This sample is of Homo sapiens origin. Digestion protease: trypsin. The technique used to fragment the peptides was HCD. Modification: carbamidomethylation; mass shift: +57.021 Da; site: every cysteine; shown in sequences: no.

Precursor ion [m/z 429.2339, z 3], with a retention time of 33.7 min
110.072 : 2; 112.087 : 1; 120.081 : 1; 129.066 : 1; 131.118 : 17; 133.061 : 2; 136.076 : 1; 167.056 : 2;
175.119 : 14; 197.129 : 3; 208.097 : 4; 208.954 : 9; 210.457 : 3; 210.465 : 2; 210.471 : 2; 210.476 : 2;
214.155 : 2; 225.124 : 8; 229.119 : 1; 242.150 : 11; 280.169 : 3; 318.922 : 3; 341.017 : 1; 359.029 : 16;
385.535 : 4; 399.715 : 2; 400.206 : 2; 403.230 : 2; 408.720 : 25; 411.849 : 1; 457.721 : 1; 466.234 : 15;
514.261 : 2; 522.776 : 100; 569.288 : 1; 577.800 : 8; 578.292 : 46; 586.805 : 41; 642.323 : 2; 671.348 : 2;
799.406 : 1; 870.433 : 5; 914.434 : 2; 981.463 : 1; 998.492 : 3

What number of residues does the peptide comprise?
10 amino acid residues.

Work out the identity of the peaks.
175.12 -> y1, 403.23 -> y3, 280.17 -> y4^2+, 408.72 -> y6^2+, 466.23 -> y7^2+, 522.78 -> y8^2+, 586.81 -> y9^2+, 242.15 -> b2, 671.35 -> y5-NH3, 799.41 -> y6-NH3, 399.72 -> y6-H2O^2+, 400.21 -> y6-NH3^2+, 914.43 -> y7-NH3, 457.72 -> y7-NH3^2+, 514.26 -> y8-NH3^2+, 577.80 -> y9-H2O^2+, 578.29 -> y9-NH3^2+, 225.12 -> b2-NH3, 214.16 -> a2, 229.12 -> internal LD, 112.09 -> imm. R-NH3

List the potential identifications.
1. LQLDQERLDR - 0.99

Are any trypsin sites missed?
The sequence shows 1: after R7.

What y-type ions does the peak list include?
y1, y3, y4, y6, y7, y8 and y9.

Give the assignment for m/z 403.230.
m/z 403.230 corresponds to y3, i.e. the last 3 residues (LDR), charge 1+.

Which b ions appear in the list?
b2.